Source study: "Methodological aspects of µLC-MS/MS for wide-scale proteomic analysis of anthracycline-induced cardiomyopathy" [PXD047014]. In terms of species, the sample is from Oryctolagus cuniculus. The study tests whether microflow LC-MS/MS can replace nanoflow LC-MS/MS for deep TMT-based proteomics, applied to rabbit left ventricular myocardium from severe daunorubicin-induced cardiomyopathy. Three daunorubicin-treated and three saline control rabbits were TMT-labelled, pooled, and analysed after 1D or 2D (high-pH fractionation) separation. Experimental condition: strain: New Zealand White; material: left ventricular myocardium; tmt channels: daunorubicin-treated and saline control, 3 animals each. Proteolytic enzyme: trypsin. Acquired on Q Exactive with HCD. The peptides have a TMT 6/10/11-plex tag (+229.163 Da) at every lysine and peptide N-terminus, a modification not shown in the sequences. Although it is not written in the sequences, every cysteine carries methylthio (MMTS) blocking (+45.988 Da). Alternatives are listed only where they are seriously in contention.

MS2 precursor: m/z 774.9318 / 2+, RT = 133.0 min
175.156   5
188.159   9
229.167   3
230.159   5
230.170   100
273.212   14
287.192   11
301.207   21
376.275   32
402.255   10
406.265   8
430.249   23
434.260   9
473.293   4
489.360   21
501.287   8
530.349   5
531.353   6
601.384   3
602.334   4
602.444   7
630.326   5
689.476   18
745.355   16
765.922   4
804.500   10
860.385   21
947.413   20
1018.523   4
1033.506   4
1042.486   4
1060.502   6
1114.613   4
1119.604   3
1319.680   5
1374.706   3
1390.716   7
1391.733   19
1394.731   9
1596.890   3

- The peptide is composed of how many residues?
  It has 10 residues.

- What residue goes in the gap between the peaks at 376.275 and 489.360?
  Difference 113.085, in line with leucine or isoleucine (L/I) (residue mass 113.084).

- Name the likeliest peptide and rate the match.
  AEAEDDSILK
Posterior probability: 99%

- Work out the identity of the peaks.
  cleaved tag = 230.170; a1 = 273.212; b1 = 301.207; y1 = 376.275; a2 = 402.255; b2 = 430.249; a3 = 473.293; y2 = 489.360; b3 = 501.287; a4 = 602.334; y3 = 602.444; b4 = 630.326; y4 = 689.476; b5 = 745.355; prec-H2O^2+ = 765.922; y5 = 804.500; b6 = 860.385; b7 = 947.413; b8-H2O = 1042.486; b8 = 1060.502; y8 = 1119.604